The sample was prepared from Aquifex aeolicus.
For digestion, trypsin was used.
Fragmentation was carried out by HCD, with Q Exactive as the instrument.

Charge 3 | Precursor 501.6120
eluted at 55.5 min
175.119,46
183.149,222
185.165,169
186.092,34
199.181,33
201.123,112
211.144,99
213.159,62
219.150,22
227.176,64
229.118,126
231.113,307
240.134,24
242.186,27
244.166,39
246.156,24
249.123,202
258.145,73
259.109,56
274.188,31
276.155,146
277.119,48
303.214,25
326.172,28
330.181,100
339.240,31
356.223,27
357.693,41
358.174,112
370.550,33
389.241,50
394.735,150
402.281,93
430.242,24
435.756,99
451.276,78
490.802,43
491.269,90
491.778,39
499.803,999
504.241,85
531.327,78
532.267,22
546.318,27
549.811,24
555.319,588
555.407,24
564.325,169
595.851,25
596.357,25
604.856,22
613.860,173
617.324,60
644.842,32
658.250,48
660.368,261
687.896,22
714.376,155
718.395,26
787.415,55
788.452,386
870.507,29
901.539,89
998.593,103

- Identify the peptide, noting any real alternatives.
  {"EFVEPIKEEVRK": "99%"}

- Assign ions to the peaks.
  499.80 is y_8++ | 555.32 is y_9-H2O++ | 788.45 is y_6+ | 660.37 is y_5+ | 183.15 is PI-CO internal | 249.12 is a_2+ | 613.86 is y_10++ | 564.33 is y_9++ | 394.74 is y_6++ | 229.12 is VE internal | 201.12 is VE-CO internal | 358.17 is b_3-H2O+ | 998.59 is y_8+ | 211.14 is PI internal | 402.28 is y_3+ | 901.54 is y_7+ | 451.28 is y_7++ | 531.33 is y_4+ | 258.15 is KE internal | 259.11 is b_2-H2O+ | 277.12 is b_2+ | 490.80 is y_8-H2O++ | 339.24 is PIK internal | 326.17 is VEP internal | 242.19 is IK internal | 303.21 is y_2+ | 240.13 is KE-H2O internal | 604.86 is y_10-H2O++